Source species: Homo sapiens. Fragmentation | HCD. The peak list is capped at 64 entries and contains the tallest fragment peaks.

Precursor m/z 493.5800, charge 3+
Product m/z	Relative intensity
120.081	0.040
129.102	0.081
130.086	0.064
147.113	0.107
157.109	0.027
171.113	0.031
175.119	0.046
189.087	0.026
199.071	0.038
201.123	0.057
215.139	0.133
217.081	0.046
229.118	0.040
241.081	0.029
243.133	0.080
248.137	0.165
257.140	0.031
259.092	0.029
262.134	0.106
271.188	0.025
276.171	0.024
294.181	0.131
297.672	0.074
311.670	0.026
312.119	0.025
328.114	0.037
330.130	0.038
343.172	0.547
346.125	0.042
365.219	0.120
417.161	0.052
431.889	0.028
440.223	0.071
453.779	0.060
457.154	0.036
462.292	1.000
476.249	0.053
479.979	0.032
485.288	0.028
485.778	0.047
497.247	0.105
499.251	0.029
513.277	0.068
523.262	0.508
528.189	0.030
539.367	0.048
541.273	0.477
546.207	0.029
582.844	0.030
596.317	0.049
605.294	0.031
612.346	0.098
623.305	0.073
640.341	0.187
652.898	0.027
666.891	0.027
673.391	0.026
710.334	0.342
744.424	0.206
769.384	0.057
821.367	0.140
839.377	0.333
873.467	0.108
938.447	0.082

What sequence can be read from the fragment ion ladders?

Precursor m/z 493.5800 at 3+ works out to 1477.718 Da neutral mass.

The y-ion series, read from the C-terminus, with a start of 19.018 (water plus a proton):
y1 147.113: +128.095 = K
y2 294.181: +147.068 = F
y3 365.219: +71.038 = A
y5 623.305: +258.086 = a mass that would fit E + E
y6 710.334: +87.029 = S
y7 839.377: +129.043 = E
y8 938.447: +99.070 = V
Remaining mass between the last y ion and MH+: 540.28 = an unread stretch

b ladder, starting at 1.007 for a proton, read from the N-terminus:
b? 343.172: +342.165 = perhaps R + W (order unknown)
b? 440.223: +97.051 = P
b? 541.273: +101.050 = T
b? 640.341: +99.068 = V
b? 769.384: +129.043 = E

Result: (342.165 Da)PTVES(258.086 Da)AFK, incomplete where a mass is shown.

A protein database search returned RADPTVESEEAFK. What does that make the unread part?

- RAD: calculated 342.165, observed 342.165
- EE: calculated 258.085, observed 258.086
The peptide's calculated mass is 1477.705 Da.

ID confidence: fairly confident, 90%
Fragment matches: 147.113 y1, 294.181 y2, 365.219 y3, 623.305 y5, 710.334 y6, 839.377 y7, 938.447 y8, 343.172 b3, 440.223 b4, 541.273 b5, 640.341 b6, 769.384 b7, 129.102 y1-H2O, 130.086 y1-NH3, 276.171 y2-H2O, 476.249 y4-H2O, 605.294 y5-H2O, 821.367 y7-H2O, 523.262 b5-H2O, 262.134 b5-H2O 2+, 311.670 b6-H2O 2+, 513.277 a5, 612.346 a6, 189.087 int ES-CO, 199.071 int ES-H2O, 201.123 int TV, 217.081 int ES, 229.118 int VE, 241.081 int EE-H2O, 259.092 int EE, 312.119 int EEA-H2O, 328.114 int ESE-H2O, 330.130 int EEA, 346.125 int ESE, 417.161 int SEEA, 120.081 immonium F